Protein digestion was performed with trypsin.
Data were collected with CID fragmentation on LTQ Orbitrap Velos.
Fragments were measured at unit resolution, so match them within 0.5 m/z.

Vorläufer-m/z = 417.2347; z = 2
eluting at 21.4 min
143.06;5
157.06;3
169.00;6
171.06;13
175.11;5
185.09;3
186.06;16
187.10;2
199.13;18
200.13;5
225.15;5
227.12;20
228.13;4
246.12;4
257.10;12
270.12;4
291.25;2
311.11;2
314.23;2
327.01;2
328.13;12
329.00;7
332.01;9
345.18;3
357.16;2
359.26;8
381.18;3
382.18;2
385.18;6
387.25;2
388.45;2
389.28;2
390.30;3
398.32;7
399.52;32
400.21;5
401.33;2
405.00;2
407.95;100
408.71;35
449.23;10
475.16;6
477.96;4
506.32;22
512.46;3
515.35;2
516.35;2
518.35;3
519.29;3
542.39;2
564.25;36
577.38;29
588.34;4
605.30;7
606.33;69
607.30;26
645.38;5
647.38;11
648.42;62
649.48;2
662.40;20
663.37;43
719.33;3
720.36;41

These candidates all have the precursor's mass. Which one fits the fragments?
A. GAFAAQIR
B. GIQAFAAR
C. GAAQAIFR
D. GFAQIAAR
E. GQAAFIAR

E, peptide GQAAFIAR. Totals of matched b and y ions: 2 for A, 7 for B, 7 for C, 4 for D and 12 for E.

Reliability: 99%
Fragment assignments:
b2-NH3 169.00
y1 175.11
b2 186.06
y2 246.12
b3 257.10
b4-NH3 311.11
b4 328.13
y3 359.26
prec-H2O^2 407.95
b5 475.16
y4 506.32
y5 577.38
b6 588.34
y6 648.42
y6 M+1 649.48